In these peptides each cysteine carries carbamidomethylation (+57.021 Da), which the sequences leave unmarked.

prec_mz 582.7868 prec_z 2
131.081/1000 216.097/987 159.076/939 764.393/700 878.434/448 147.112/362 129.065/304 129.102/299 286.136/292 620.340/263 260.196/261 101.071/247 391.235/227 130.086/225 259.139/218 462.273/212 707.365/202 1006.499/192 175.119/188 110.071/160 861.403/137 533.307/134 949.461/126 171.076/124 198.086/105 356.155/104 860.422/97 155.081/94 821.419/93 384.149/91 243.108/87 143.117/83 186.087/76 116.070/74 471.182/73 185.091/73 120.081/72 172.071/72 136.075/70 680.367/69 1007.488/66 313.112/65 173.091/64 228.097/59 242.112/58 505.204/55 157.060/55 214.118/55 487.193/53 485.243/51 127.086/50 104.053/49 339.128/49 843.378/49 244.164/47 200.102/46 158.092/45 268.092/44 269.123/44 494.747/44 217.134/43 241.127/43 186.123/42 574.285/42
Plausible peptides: {"SAGANGSSAAMLK": "almost certain, 99%"}
Elemental formula: C46H81N15O18S
Intensity explained: 71%
Bonds covered: 10 of 12
Source protein: Protein transport protein Sec61 subunit beta (DASC09_053300, A0AAV5QSV8)
Precursor neutral mass: 1163.559 Da
Stretches of unproven order: S1-A2, G6-S7
Peak assignments: internal AG-CO 101.071; imm(M) 104.053; internal AG 129.065; y1-H2O 129.102; y1-NH3 130.086; a2 131.081; y1 147.112; internal AN-CO 158.092; b2 159.076; internal NG 172.071; internal AN 186.087; b3-H2O 198.086; internal AGA 200.102; b3 216.097; internal GAN 243.108; y2 260.196; b4-H2O 269.123; b5-NH3 384.149; y3 391.235; y4 462.273; y11-H2O++ 494.747; y5 533.307; y6 620.340; y8 764.393; y9-H2O 860.422; y9-NH3 861.403; y9 878.434; y11 1006.499

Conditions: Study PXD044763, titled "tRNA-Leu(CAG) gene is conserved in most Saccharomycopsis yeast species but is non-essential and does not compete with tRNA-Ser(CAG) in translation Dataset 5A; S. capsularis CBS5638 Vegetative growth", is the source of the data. Material from Saccharomycopsis capsularis was analysed. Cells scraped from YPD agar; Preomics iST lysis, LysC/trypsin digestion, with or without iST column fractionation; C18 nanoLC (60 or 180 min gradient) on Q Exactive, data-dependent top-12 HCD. Conditions of this sample: strain: CBS5638; material: cells; time: 3 days (vegetative growth); medium: YPD agar. The enzyme used for digestion was trypsin. The measurements were made on Q Exactive. Processing: isotope clusters collapsed and converted to charge 1; other peaks left as measured.